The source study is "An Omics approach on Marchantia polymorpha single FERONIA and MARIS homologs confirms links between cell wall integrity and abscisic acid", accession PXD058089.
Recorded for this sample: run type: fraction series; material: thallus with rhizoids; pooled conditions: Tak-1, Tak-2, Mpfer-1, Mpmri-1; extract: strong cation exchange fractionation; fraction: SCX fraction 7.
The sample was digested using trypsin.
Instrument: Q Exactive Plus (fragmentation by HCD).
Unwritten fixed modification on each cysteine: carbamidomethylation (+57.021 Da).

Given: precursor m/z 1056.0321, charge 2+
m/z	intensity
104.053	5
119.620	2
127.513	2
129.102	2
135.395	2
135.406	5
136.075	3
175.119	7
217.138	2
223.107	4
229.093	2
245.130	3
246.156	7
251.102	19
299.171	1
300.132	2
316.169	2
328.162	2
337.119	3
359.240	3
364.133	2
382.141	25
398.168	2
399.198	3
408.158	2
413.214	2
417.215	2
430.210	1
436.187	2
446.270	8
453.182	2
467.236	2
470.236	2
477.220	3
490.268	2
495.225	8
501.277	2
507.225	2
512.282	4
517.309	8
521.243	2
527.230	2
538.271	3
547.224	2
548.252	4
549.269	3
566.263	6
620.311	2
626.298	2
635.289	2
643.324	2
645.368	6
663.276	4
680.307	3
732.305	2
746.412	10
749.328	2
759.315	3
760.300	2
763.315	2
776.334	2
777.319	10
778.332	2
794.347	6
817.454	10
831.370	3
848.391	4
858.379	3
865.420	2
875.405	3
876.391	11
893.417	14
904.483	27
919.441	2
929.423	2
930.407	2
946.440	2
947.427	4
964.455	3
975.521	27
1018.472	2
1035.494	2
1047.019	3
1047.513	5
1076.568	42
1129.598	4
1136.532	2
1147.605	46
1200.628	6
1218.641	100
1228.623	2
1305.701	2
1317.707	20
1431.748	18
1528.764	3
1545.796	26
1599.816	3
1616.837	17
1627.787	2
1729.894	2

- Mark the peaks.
  104.053: M immonium, 136.075: Y immonium, 175.119: y(1), 217.138: int(ML-CO), 223.107: a(2), 229.093: int(NN), 245.130: int(ML), 246.156: y(2), 251.102: b(2), 299.171: int(LAN), 300.132: int(ANN), 316.169: int(MLA), 328.162: int(NNV), 359.240: y(3), 364.133: b(3)-H2O, 382.141: b(3), 399.198: int(ANNV), 413.214: int(LANN), 430.210: int(MLAN), 446.270: y(4), 477.220: b(4)-H2O, 495.225: b(4), 517.309: y(5), 538.271: a(5), 548.252: b(5)-H2O, 566.263: b(5), 645.368: y(6), 663.276: b(6)-NH3, 680.307: b(6), 746.412: y(7), 776.334: b(7)-H2O, 777.319: b(7)-NH3, 794.347: b(7), 817.454: y(8), 865.420: a(8), 875.405: b(8)-H2O, 876.391: b(8)-NH3, 893.417: b(8), 904.483: y(9), 946.440: b(9)-H2O, 947.427: b(9)-NH3, 964.455: b(9), 975.521: y(10), 1018.472: b(10)-NH3, 1035.494: b(10), 1047.019: precursor-H2O²⁺, 1047.513: precursor-NH3²⁺, 1076.568: y(11), 1129.598: y(12)-H2O, 1136.532: b(11), 1147.605: y(12), 1200.628: y(13)-H2O, 1218.641: y(13), 1317.707: y(14), 1431.748: y(15), 1528.764: y(16)-NH3, 1545.796: y(16), 1599.816: y(17)-NH3, 1616.837: y(17)

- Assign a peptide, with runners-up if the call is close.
  SYMLANNVAATASATQASIAR [very strong]

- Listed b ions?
  b2, b3, b4, b5, b6, b7, b8, b9, b10 and b11.